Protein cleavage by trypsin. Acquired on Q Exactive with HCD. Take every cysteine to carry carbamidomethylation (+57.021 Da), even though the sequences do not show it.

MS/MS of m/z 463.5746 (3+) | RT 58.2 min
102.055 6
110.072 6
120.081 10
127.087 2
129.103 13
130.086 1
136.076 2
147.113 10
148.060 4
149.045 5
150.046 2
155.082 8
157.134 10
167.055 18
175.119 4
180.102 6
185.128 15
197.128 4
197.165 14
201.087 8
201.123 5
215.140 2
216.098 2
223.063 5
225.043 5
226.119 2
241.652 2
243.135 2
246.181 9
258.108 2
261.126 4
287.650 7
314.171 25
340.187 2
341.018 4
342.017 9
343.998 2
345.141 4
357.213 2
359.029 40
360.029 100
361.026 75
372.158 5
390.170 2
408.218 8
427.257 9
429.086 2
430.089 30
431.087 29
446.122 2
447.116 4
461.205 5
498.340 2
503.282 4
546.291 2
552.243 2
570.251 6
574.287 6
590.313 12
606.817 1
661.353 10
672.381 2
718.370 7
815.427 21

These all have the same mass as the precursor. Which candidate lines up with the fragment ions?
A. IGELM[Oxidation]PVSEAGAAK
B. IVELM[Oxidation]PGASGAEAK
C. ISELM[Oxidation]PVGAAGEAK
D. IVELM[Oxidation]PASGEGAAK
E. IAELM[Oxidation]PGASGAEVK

E, peptide IAELM[Oxidation]PGASGAEVK. Matched b and y fragment ions: 2 for A, 1 for B, 3 for C, 1 for D and 12 for E.

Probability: 99%
Matched peaks:
mz,ion
147.113,y1
246.181,y2
503.282,y5
590.313,y6
661.353,y7
718.370,y8
815.427,y9
408.218,y9^2+
185.128,b2
314.171,b3
427.257,b4
574.287,b5
129.103,y1-18
130.086,y1-17
357.213,y3-18
157.134,a2
546.291,a5
216.098,int(GAS)
226.119,int(PGA)
258.108,int(GAE)
345.141,int(SGAE)
372.158,int(ELM[Oxidation]-18)
390.170,int(ELM[Oxidation])
461.205,int(AELM[Oxidation])
102.055,imm(E)